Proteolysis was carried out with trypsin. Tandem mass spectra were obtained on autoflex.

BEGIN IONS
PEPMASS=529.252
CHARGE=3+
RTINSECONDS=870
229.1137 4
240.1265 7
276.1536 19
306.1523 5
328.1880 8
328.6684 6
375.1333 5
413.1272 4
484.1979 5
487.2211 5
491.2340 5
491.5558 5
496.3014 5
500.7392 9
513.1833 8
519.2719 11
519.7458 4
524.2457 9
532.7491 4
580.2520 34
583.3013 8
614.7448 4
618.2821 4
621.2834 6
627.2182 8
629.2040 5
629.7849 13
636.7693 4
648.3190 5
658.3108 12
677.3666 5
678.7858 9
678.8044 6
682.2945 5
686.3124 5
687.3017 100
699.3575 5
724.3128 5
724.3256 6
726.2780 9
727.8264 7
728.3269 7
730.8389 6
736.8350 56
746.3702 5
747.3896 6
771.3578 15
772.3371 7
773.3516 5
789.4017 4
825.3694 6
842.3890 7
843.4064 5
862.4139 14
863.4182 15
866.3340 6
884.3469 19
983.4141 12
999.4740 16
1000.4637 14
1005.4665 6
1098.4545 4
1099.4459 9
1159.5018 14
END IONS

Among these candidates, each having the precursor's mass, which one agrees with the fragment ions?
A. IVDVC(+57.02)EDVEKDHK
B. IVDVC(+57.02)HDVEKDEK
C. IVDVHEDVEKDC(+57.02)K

B, i.e. IVDVC(+57.02)HDVEKDEK.

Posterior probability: 0.99
Fragment ions: 276.1536 [y2], 519.2719 [y4], 648.3190 [y5], 747.3896 [y6], 862.4139 [y7], 999.4740 [y8], 1159.5018 [y9], 580.2520 [y9^2+], 629.7849 [y10^2+], 687.3017 [y11^2+], 736.8350 [y12^2+], 491.5558 [y12^3+], 328.1880 [b3], 491.2340 [y8-18^2+], 621.2834 [y10-17^2+], 678.7858 [y11-17^2+], 727.8264 [y12-18^2+], 728.3269 [y12-17^2+], 375.1333 [int DVC(+57.02)]